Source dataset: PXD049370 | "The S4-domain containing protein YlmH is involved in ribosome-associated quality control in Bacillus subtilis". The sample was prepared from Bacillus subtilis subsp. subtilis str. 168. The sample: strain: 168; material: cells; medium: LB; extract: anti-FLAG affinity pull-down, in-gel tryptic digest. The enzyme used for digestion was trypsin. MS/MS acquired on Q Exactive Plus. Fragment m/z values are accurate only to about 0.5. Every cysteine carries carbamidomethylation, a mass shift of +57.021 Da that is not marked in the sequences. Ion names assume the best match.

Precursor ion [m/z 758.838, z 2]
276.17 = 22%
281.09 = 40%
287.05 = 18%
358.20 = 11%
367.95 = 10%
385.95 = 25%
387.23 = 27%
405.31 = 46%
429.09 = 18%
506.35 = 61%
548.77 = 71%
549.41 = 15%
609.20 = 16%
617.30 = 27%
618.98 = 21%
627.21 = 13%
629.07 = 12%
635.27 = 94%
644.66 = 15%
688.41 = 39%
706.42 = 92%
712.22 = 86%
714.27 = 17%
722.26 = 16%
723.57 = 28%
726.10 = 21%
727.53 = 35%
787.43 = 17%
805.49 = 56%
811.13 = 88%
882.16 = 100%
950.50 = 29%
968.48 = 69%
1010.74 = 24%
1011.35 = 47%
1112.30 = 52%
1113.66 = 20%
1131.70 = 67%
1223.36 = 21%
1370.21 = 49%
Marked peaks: 276.17 = y2, 405.31 = y3, 506.35 = y4, 635.27 = y5, 706.42 = y6, 805.49 = y7, 968.48 = y8, 1131.70 = y9, 287.05 = b2, 385.95 = b3, 549.41 = b4, 712.22 = b5, 811.13 = b6, 882.16 = b7, 1011.35 = b8, 1112.30 = b9, 387.23 = y3-18, 617.30 = y5-18, 787.43 = y7-18, 950.50 = y8-18, 367.95 = b3-18, 1223.36 = b10-18, 358.20 = a3
Best match: [+27.9949]-EEVYYVAETEEK 0.90
Molecular formula: C67H97N13O27
Share of listed intensity explained: 70%
Bonds covered: 9 of 11